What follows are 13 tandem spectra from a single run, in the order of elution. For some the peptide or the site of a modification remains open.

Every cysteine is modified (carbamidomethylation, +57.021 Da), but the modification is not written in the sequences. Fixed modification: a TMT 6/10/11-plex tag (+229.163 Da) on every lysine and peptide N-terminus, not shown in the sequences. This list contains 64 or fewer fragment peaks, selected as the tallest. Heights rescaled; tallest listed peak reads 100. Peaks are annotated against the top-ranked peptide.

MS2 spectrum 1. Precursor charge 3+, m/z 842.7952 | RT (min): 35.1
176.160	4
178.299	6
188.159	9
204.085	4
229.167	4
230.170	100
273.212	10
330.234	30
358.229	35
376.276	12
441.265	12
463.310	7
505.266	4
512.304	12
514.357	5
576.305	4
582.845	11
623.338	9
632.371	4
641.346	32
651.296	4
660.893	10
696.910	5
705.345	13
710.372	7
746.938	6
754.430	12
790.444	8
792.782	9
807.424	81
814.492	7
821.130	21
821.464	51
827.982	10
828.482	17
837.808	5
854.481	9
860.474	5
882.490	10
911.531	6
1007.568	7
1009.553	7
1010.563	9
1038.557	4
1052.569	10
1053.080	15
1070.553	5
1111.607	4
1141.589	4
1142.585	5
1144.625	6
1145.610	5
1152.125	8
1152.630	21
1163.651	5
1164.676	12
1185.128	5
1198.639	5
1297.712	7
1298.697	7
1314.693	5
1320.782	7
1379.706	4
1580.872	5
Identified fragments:
| m/z | ion |
|---|---|
| 230.17 | tag ion |
| 330.23 | a1 |
| 358.23 | b1 |
| 376.28 | y1 |
| 441.27 | b2-64 |
| 463.31 | y2 |
| 505.27 | b2 |
| 512.30 | b3-64 |
| 514.36 | GVK internal |
| 576.31 | b3 |
| 582.85 | y6^2+ |
| 623.34 | y3 |
| 632.37 | y7^2+ |
| 641.35 | b4-64 |
| 660.89 | y8^2+ |
| 705.35 | b4 |
| 710.37 | y4 |
| 746.94 | y10^2+ |
| 754.43 | b5-64 |
| 790.44 | y11^2+ |
| 807.42 | y5 |
| 821.13 | precursor-64^3+ |
| 821.46 | precursor-64^3+ isotope |
| 854.48 | y12^2+ |
| 882.49 | b6-64 |
| 1164.68 | y6 |
| 1320.78 | y8 |
Sequence: QM(ox)AEIQSTAGVKPSCSK isolated at M+1
Reliability: 99%
Protein match: Neurexin-1 (Nrxn1, Q9CS84)

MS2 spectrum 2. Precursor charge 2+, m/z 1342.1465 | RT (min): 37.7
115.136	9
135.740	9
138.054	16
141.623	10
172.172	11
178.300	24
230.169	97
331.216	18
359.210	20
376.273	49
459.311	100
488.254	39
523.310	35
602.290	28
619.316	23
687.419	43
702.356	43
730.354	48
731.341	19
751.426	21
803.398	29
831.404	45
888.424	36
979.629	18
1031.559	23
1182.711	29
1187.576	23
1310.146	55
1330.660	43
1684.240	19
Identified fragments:
| m/z | ion |
|---|---|
| 230.17 | tag ion |
| 331.22 | a1 |
| 359.21 | b1 |
| 376.27 | y1 |
| 459.31 | y2-64 |
| 488.25 | b2 |
| 523.31 | y2 |
| 602.29 | b3 |
| 687.42 | y4-64 |
| 702.36 | a4 |
| 730.35 | b4 |
| 751.43 | y4 |
| 831.40 | b5 |
| 888.42 | b6 |
| 1031.56 | y7-64 |
| 1187.58 | b9 |
| 1330.66 | y10-64 |
Sequence: EENQTGPTTTPSDTQDLDM(ox)K isolated at M+1
Reliability: 99%
Protein match: Paralemmin-1 (Palm, Q9Z0P4)

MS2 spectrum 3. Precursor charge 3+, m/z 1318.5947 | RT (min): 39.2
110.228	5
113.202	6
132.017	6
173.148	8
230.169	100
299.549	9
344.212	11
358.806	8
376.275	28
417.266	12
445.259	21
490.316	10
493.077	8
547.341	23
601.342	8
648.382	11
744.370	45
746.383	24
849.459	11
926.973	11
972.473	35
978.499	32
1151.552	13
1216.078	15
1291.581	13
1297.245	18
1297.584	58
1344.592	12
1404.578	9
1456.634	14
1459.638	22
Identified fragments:
| m/z | ion |
|---|---|
| 230.17 | tag ion |
| 344.21 | b2 |
| 376.28 | y1 |
| 417.27 | a3 |
| 445.26 | b3 |
| 490.32 | y2 |
| 547.34 | y3 |
| 648.38 | y4 |
| 849.46 | y6 |
| 926.97 | y13^2+ |
| 978.50 | y7 |
Sequence: GGTMTDLDEQDDESM(ox)ETTGKDEDENSTGNK isolated at M+1
Reliability: 50%
Other candidates: GGTM(ox)TDLDEQDDESMETTGKDEDENSTGNK isolated at M+1, probability 35%
Protein match: SWI/SNF complex subunit SMARCC2 (Smarcc2, Q6PDG5)

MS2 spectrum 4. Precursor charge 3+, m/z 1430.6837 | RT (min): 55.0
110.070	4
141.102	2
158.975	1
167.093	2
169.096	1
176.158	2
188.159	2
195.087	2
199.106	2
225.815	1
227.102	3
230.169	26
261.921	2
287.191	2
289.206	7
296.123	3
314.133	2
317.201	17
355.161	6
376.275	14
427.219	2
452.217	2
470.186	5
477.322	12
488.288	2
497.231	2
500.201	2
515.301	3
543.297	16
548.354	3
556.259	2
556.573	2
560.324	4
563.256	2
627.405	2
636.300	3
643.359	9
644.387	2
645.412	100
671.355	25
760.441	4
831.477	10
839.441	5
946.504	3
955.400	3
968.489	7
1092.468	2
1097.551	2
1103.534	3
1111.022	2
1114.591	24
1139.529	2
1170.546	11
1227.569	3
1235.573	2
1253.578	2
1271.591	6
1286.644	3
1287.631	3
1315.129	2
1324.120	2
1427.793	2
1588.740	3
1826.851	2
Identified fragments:
| m/z | ion |
|---|---|
| 110.07 | imm H |
| 141.10 | PA-28 internal |
| 167.09 | GH-28 internal |
| 169.10 | PA internal |
| 195.09 | GH internal |
| 199.11 | TP internal |
| 227.10 | PE internal |
| 230.17 | tag ion |
| 289.21 | a1 |
| 296.12 | DTP-18 internal |
| 314.13 | DTP internal |
| 317.20 | b1 |
| 355.16 | PEQ internal |
| 376.28 | y1 |
| 427.22 | PSEL internal |
| 470.19 | PADAD internal |
| 477.32 | y2 |
| 500.20 | PAESD internal |
| 515.30 | a3 |
| 543.30 | b3 |
| 548.35 | y3 |
| 556.26 | PSELE internal |
| 627.41 | y4-18 |
| 643.36 | a4 |
| 645.41 | y4 |
| 671.36 | b4 |
| 760.44 | y5 |
| 831.48 | y6 |
| 839.44 | b6 |
| 946.50 | y7 |
| 968.49 | b7 |
| 1097.55 | y9-17 |
| 1103.53 | y22^2+ |
| 1111.02 | b19^2+ |
| 1114.59 | y9 |
| 1139.53 | b20^2+ |
| 1170.55 | b9 |
| 1253.58 | b10-18 |
| 1271.59 | b10 |
| 1286.64 | y11 |
| 1287.63 | y26-18^2+ |
| 1826.85 | b15 |
Sequence: SPEQPAESDTPSELELSGHGPAAEASGAAGDPADADPATK isolated at M+1
Reliability: 99%
Protein match: A-kinase anchor protein 12 (Akap12, Q9WTQ5)

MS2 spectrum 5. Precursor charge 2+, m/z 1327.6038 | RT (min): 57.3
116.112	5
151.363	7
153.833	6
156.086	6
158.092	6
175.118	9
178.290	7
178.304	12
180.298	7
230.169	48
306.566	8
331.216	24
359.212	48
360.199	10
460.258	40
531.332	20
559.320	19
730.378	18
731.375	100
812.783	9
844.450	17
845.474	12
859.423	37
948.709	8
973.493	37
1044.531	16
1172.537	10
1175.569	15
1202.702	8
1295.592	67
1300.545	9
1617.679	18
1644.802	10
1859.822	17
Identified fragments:
| m/z | ion |
|---|---|
| 158.09 | y1-17 |
| 175.12 | y1 |
| 230.17 | tag ion |
| 331.22 | a1 |
| 359.21 | b1 |
| 360.20 | y3 |
| 460.26 | b2 |
| 531.33 | a3 |
| 559.32 | b3 |
| 730.38 | y6 |
| 731.38 | b5 |
| 844.45 | b6 |
| 859.42 | y7 |
| 973.49 | b7 |
| 1044.53 | b8 |
| 1175.57 | b9 |
Sequence: ETVGDLEAMNEM(ox)NDELQENAR isolated at M+1
Reliability: 95%
Other candidates: ETVGDLEAM(ox)NEMNDELQENAR isolated at M+1, probability 5%

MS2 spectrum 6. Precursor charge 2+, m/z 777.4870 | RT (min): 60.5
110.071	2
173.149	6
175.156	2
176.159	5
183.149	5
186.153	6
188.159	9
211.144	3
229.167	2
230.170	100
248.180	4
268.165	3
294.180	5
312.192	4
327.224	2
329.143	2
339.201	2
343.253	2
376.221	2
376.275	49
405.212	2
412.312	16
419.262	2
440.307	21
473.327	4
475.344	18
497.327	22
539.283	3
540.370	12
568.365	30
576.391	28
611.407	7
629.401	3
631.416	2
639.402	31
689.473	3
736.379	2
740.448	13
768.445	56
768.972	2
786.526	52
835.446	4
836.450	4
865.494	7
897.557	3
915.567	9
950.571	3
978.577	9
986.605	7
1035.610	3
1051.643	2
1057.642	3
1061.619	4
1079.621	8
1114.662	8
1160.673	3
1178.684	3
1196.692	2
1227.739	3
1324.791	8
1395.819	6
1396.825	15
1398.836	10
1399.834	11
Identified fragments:
| m/z | ion |
|---|---|
| 183.15 | PI-28 internal |
| 211.14 | PI internal |
| 230.17 | tag ion |
| 294.18 | PIT-18 internal |
| 312.19 | PIT internal |
| 327.22 | b1 |
| 329.14 | GAAE internal |
| 376.28 | y1 |
| 412.31 | a2 |
| 440.31 | b2 |
| 475.34 | y2 |
| 497.33 | b3 |
| 540.37 | a4 |
| 568.37 | b4 |
| 576.39 | y3 |
| 611.41 | a5 |
| 639.40 | b5 |
| 689.47 | y4 |
| 740.45 | a6 |
| 768.45 | b6 |
| 768.97 | precursor-17^2+ |
| 786.53 | y5 |
| 865.49 | b7 |
| 897.56 | y6-18 |
| 915.57 | y6 |
| 978.58 | b8 |
| 986.61 | y7 |
| 1057.64 | y8 |
| 1061.62 | b9-18 |
| 1079.62 | b9 |
| 1114.66 | y9 |
| 1160.67 | b10-18 |
| 1178.68 | b10 |
| 1227.74 | y10 |
Sequence: PLGAAEPITVK
Reliability: 99%

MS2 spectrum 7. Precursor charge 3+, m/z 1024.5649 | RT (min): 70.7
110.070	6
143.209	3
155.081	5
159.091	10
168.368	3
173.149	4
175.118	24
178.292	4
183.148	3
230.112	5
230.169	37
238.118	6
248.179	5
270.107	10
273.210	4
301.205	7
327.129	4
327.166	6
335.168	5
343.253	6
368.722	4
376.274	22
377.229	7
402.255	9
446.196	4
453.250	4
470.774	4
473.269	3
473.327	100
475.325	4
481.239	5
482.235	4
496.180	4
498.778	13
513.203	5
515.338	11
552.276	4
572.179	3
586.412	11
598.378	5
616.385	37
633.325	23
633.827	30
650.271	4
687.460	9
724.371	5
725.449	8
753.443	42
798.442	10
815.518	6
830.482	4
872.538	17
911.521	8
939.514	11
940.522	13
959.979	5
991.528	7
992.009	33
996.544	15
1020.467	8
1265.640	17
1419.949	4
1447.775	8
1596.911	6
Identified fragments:
| m/z | ion |
|---|---|
| 110.07 | imm H |
| 155.08 | GP internal |
| 159.09 | imm W |
| 230.11 | TQ internal |
| 230.17 | tag ion |
| 270.11 | PGD internal |
| 273.21 | a1 |
| 301.21 | b1 |
| 327.13 | GPGD internal |
| 327.17 | PTQ internal |
| 376.27 | y1 |
| 377.23 | b5^2+ |
| 402.26 | b2 |
| 473.33 | y2 |
| 481.24 | PGPTQ internal |
| 498.78 | b7^2+ |
| 515.34 | b3 |
| 586.41 | y3 |
| 598.38 | b4-18 |
| 616.39 | b4 |
| 633.33 | b10^2+ |
| 633.83 | b10^2+ isotope |
| 687.46 | y4 |
| 725.45 | a5 |
| 753.44 | b5 |
| 798.44 | y14^2+ |
| 815.52 | y5 |
| 872.54 | y6 |
| 911.52 | a6 |
| 939.51 | b6 |
| 940.52 | b6 isotope |
| 996.54 | b7 |
| 1265.64 | b10 |
Sequence: ATLTHWGPGDPLPGPTQGSVGQTIPK isolated at M+1
Reliability: 99%
Protein match: Nucleolar pre-ribosomal-associated protein 1 (Urb1, Q571H0)

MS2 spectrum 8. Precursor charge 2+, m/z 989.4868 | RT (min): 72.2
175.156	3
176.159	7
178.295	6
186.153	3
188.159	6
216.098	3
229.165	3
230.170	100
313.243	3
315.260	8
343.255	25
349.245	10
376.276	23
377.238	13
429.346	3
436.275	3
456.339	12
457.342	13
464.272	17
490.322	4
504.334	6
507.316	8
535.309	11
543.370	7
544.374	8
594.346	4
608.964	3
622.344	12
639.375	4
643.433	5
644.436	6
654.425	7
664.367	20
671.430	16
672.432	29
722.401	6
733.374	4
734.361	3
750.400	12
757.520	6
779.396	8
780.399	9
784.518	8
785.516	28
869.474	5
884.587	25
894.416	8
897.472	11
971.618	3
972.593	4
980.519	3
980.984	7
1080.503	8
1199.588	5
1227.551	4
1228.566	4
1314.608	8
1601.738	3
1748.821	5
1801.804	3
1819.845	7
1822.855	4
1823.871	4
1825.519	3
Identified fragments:
| m/z | ion |
|---|---|
| 230.17 | tag ion |
| 349.25 | a1 |
| 376.28 | y1 |
| 377.24 | b1 |
| 436.28 | a2 |
| 464.27 | b2 |
| 504.33 | y2 |
| 507.32 | a3 |
| 535.31 | b3 |
| 594.35 | a4 |
| 622.34 | b4 |
| 664.37 | y3 |
| 722.40 | a5 |
| 733.37 | b5-17 |
| 750.40 | b5 |
| 779.40 | y4 |
| 780.40 | y4 isotope |
| 869.47 | a6 |
| 894.42 | y5 |
| 897.47 | b6 |
| 1080.50 | y6 |
| 1227.55 | y7 |
Sequence: FSASQFWDDCQK isolated at M+1
Reliability: 99%
Protein match: Long-chain fatty acid transport protein 3 (Slc27a3, O88561)

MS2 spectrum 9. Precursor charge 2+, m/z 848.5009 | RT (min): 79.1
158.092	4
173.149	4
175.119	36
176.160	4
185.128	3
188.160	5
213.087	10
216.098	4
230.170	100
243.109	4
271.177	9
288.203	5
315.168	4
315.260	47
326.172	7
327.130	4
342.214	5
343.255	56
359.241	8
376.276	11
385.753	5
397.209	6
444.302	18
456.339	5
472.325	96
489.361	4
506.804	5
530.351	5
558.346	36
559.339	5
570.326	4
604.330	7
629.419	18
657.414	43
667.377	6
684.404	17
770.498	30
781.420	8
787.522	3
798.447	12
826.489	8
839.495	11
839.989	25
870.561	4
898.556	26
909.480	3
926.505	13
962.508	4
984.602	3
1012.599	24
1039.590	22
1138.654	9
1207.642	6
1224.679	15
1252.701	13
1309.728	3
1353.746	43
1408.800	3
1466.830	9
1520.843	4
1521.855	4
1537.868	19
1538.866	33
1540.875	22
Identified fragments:
| m/z | ion |
|---|---|
| 158.09 | y1-17 |
| 175.12 | y1 |
| 185.13 | LA internal |
| 213.09 | PD internal |
| 216.10 | TN internal |
| 230.17 | tag ion |
| 243.11 | QN internal |
| 271.18 | y2-17 |
| 288.20 | y2 |
| 315.17 | TNV internal |
| 315.26 | a1 |
| 326.17 | PDL internal |
| 327.13 | NPD internal |
| 342.21 | y3-17 |
| 343.26 | b1 |
| 359.24 | y3 |
| 397.21 | PDLA internal |
| 444.30 | b2 |
| 472.33 | y4 |
| 530.35 | a3 |
| 558.35 | b3 |
| 570.33 | y5-17 |
| 629.42 | a4 |
| 657.41 | b4 |
| 667.38 | y6-17 |
| 684.40 | y6 |
| 770.50 | b5 |
| 781.42 | y7-17 |
| 798.45 | y7 |
| 839.50 | precursor-18^2+ |
| 839.99 | precursor-17^2+ |
| 870.56 | a6 |
| 898.56 | b6 |
| 909.48 | y8-17 |
| 926.51 | y8 |
| 984.60 | a7 |
| 1012.60 | b7 |
| 1039.59 | y9 |
| 1138.65 | y10 |
| 1207.64 | b9-17 |
| 1224.68 | b9 |
| 1252.70 | y11 |
| 1353.75 | y12 |
| 1408.80 | b11 |
Sequence: ITNVLQNPDLALR
Reliability: 99%

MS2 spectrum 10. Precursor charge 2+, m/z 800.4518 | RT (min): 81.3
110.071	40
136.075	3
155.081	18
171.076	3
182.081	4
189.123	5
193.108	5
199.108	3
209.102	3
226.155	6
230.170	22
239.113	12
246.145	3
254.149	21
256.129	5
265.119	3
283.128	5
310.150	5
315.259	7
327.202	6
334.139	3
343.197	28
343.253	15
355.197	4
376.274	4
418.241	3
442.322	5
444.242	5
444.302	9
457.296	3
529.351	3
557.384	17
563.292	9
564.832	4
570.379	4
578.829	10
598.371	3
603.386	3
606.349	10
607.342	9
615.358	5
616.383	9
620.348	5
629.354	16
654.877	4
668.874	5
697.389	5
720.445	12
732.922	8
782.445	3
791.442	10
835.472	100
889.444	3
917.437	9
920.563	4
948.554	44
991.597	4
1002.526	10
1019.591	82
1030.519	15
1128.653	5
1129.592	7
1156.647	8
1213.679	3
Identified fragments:
| m/z | ion |
|---|---|
| 110.07 | imm H |
| 136.08 | imm Y |
| 155.08 | PG internal |
| 189.12 | y2 |
| 199.11 | TP internal |
| 209.10 | AH internal |
| 230.17 | tag ion |
| 239.11 | HT internal |
| 246.15 | y3 |
| 254.15 | PGV internal |
| 256.13 | TPG internal |
| 310.15 | AHT internal |
| 315.26 | a1 |
| 343.20 | y4 |
| 343.25 | b1 |
| 355.20 | TPGV internal |
| 444.24 | y5 |
| 444.30 | b2 |
| 557.38 | b3 |
| 563.29 | y6-18 |
| 578.83 | b8^2+ |
| 620.35 | b9-18^2+ |
| 629.35 | b9^2+ |
| 668.87 | b10-18^2+ |
| 697.39 | b11-18^2+ |
| 720.45 | b4 |
| 791.44 | precursor-18^2+ |
| 835.47 | b5 |
| 920.56 | a6 |
| 948.55 | b6 |
| 991.60 | a7 |
| 1019.59 | b7 |
| 1128.65 | a8 |
| 1156.65 | b8 |
Sequence: LTLYDIAHTPGVA
Reliability: 99%

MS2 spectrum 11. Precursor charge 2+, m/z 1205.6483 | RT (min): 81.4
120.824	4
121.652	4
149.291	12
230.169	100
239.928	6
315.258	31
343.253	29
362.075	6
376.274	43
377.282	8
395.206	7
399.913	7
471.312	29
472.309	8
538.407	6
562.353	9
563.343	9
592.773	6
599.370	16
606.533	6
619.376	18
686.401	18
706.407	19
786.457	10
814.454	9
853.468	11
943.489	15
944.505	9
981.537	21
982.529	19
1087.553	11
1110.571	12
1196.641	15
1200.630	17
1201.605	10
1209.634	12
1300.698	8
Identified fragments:
| m/z | ion |
|---|---|
| 230.17 | tag ion |
| 315.26 | a1 |
| 343.25 | b1 |
| 376.27 | y1 |
| 471.31 | b2 |
| 562.35 | y2 |
| 599.37 | b3 |
| 619.38 | y3 |
| 686.40 | b4 |
| 706.41 | y4 |
| 814.45 | b5 |
| 853.47 | y5 |
| 943.49 | b6 |
| 981.54 | y7 |
| 1087.55 | b8 |
| 1110.57 | y8 |
| 1196.64 | precursor-17^2+ |
| 1200.63 | b9 |
| 1209.63 | y9 |
Sequence: IQQSQESGIVEGAFSGWK isolated at M+1
Reliability: 99%
Protein match: DNA topoisomerase 2-binding protein 1 (Topbp1, Q6ZQF0)

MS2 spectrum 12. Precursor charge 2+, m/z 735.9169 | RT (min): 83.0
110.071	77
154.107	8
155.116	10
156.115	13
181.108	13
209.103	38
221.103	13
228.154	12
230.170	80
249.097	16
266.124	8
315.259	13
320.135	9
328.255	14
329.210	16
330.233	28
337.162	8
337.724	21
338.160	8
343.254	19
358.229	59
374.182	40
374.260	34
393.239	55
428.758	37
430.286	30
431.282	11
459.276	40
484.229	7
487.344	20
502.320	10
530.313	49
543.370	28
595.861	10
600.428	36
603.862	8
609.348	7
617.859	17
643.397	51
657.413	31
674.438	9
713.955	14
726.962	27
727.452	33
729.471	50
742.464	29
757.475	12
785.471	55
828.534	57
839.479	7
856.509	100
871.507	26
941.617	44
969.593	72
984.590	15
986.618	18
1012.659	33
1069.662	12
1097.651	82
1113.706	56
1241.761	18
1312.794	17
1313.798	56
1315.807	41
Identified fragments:
| m/z | ion |
|---|---|
| 110.07 | imm H |
| 230.17 | tag ion |
| 315.26 | a1 |
| 337.16 | QHA internal |
| 343.25 | b1 |
| 374.18 | y3 |
| 430.29 | b2 |
| 484.23 | y4-18 |
| 543.37 | b3 |
| 609.35 | b9-17^2+ |
| 617.86 | b9^2+ |
| 657.41 | b4 |
| 757.48 | a5 |
| 785.47 | b5 |
| 839.48 | b6-17 |
| 856.51 | b6 |
| 969.59 | b7 |
| 1069.66 | a8 |
| 1097.65 | b8 |
Sequence: ISINQALQHAF
Reliability: 99%

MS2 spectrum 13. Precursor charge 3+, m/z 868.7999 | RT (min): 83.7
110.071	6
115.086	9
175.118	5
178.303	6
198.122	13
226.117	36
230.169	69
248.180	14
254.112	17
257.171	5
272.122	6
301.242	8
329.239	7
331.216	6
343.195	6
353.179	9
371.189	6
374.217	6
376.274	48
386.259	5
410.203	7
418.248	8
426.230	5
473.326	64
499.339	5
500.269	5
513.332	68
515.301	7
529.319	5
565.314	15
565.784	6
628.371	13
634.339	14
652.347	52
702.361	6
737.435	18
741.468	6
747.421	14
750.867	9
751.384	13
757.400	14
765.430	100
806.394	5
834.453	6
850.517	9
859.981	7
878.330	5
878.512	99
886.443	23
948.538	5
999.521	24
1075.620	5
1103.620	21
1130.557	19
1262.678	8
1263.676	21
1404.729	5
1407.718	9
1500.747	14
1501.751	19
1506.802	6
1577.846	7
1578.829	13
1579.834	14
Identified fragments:
| m/z | ion |
|---|---|
| 110.07 | imm H |
| 198.12 | PQ-28 internal |
| 226.12 | PQ internal |
| 230.17 | tag ion |
| 254.11 | PSS-18 internal |
| 257.17 | y2^2+ |
| 272.12 | PSS internal |
| 331.22 | b1 |
| 371.19 | PSSV internal |
| 376.27 | y1 |
| 410.20 | PQPS internal |
| 418.25 | b2 |
| 500.27 | y6^2+ |
| 513.33 | y2 |
| 565.31 | b3 |
| 565.78 | y7^2+ |
| 634.34 | b4-18 |
| 652.35 | b4 |
| 702.36 | y10^2+ |
| 737.44 | a5 |
| 747.42 | b5-18 |
| 757.40 | y4 |
| 765.43 | b5 |
| 806.39 | y12-17^2+ |
| 850.52 | a6 |
| 878.51 | b6 |
| 886.44 | y5 |
| 999.52 | y6 |
| 1103.62 | b8 |
| 1130.56 | y7 |
| 1500.75 | y11 |
| 1501.75 | y11 isotope |
Sequence: TSFSLLPQPSSVMLEEDHK isolated at M+1
Reliability: 99%
Protein match: Zinc finger CCHC domain-containing protein 8 (Zcchc8, Q9CYA6)

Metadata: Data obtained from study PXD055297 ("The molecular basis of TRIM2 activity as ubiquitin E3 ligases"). Organisms in this study: Homo sapiens and Mus musculus. Lysis, reduction/alkylation, SP3 trypsin digestion, TMT isobaric labelling, pooling, offline high pH reversed-phase fractionation; nanoLC C18 with DDA on Orbitrap Fusion Lumos, positive mode. Sample conditions: method: TMT isobaric labelling, high pH reversed-phase fractionation, nanoLC-MS/MS DDA; fraction: fraction 3. The proteins were cleaved with trypsin. Fragment ions were generated by HCD.